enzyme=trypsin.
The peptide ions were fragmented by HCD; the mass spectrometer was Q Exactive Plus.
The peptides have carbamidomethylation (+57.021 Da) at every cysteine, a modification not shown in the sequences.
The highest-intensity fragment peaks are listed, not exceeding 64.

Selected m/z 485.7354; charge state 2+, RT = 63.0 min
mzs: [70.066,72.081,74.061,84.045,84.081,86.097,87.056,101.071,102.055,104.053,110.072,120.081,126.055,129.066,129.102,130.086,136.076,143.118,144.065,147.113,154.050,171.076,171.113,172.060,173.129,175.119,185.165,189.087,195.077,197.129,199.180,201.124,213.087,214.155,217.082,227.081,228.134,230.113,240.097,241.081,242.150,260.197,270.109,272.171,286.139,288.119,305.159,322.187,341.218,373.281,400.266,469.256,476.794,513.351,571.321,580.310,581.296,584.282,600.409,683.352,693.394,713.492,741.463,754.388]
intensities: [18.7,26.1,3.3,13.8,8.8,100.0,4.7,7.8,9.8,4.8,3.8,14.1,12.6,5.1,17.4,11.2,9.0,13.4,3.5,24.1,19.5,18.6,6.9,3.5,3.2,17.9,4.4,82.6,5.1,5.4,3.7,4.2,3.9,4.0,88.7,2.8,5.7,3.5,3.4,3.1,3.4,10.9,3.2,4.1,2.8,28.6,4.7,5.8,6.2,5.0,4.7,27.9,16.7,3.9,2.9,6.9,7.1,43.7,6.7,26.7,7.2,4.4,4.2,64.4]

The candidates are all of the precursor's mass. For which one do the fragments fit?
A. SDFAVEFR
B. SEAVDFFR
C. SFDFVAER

B

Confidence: 0.99
Explained peaks:
| m/z | ion |
|---|---|
| 72.081 | imm V |
| 84.045 | imm E-H2O |
| 102.055 | imm E |
| 120.081 | imm F |
| 143.118 | int(AV-CO) |
| 171.113 | int(AV) |
| 175.119 | y_1+ |
| 189.087 | a_2+ |
| 217.082 | b_2+ |
| 270.109 | b_3-H2O+ |
| 286.139 | int(AVD) |
| 288.119 | b_3+ |
| 305.159 | y_2-NH3+ |
| 322.187 | y_2+ |
| 469.256 | y_3+ |
| 584.282 | y_4+ |
| 683.352 | y_5+ |
| 754.388 | y_6+ |